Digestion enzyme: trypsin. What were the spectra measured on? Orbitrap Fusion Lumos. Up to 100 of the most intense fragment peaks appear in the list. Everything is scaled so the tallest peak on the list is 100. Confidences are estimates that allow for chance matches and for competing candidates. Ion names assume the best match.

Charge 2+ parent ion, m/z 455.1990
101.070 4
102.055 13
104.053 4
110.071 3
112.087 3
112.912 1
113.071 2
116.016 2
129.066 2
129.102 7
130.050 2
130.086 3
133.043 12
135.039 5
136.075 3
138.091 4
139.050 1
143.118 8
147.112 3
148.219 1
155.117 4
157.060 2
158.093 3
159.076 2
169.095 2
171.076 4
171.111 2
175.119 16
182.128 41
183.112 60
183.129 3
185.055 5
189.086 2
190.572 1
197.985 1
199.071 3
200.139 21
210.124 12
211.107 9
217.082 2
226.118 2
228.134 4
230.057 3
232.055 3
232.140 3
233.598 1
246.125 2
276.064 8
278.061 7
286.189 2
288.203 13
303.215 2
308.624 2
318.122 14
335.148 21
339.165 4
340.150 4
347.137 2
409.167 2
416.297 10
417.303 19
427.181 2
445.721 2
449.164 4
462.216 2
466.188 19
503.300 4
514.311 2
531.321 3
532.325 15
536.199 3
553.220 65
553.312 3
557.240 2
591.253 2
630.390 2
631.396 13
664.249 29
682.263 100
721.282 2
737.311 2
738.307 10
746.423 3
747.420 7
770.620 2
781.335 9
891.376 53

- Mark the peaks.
  y1 175.119
y2 335.148
y3 466.188
y4 553.220
y5 682.263
y6 781.335
b2 228.134
y1-17 158.093
y2-17 318.122
y3-17 449.164
y4-17 536.199
y5-18 664.249
b2-18 210.124
b2-17 211.107
b3-18 339.165
b3-17 340.150
b4-17 427.181
b5-18 557.240
a1 101.070
a2 200.139
int ES-28 189.086
int ES-18 199.071
int ES 217.082
immonium E 102.055
immonium M 104.053
immonium R-17 112.087
immonium C(cam) 133.043

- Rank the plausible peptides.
  QVESMC[Carbamidomethyl]R
Probability: 99%

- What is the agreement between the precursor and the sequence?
  Using the theoretical m/z of 455.1995, one obtains an error of -1.1 ppm.

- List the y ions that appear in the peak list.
  y1, y2, y3, y4, y5 and y6.

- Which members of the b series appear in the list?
  b2.